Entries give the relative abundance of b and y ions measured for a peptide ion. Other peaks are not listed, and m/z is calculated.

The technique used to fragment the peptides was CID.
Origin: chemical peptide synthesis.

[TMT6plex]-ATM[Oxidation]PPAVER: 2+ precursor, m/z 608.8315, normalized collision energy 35
668.373   999 [y6];
549.290   729 [b3];
1042.544   619 [b8];
301.207   430 [b1];
402.255   340 [b2];
916.456   330 [y8];
913.501   270 [b7];
814.433   250 [b6];
815.408   220 [y7];
175.119   190 [y1];
571.320   120 [y5];
403.230   90 [y3];
458.731   70 [y8²⁺];
304.162   50 [y2];
474.267   30 [y4];
646.343   30 [b4];
286.164   20 [y5²⁺];
408.208   20 [y7²⁺];
743.396   20 [b5]

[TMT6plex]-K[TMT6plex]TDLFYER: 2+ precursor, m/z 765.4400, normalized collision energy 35
727.377   999 [y5];
803.503   919 [b3];
678.384   240 [b7²⁺];
1355.761   210 [b7];
587.428   110 [b1];
614.293   110 [y4];
688.476   110 [b2];
943.452   80 [y7];
532.331   70 [b5²⁺];
1063.655   60 [b5];
916.587   40 [b4];
1226.719   40 [b6];
458.797   30 [b4²⁺];
842.404   30 [y6];
467.225   20 [y3]

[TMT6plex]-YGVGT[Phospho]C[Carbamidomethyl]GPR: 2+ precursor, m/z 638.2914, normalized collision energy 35
489.224   999 [y4];
606.345   779 [b4];
549.323   140 [b3];
329.193   100 [y3];
272.172   90 [y2];
883.349   90 [y8];
393.234   80 [b1];
450.255   70 [b2];
727.259   70 [y6];
1004.411   70 [b7];
364.133   50 [y6²⁺];
787.359   50 [b5];
826.328   40 [y7];
947.390   30 [b6];
1101.464   30 [b8];
442.178   20 [y8²⁺];
670.238   10 [y5]

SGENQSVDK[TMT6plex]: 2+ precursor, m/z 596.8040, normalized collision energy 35
491.303   999 [y2];
677.403   669 [y4];
376.276   350 [y1];
516.205   200 [b5];
590.371   190 [y3];
702.305   190 [b7];
805.462   110 [y5];
460.256   90 [y6²⁺];
817.332   90 [b8];
388.146   60 [b4];
919.505   40 [y6];
274.103   30 [b3];
524.777   30 [y7²⁺];
553.288   30 [y8²⁺]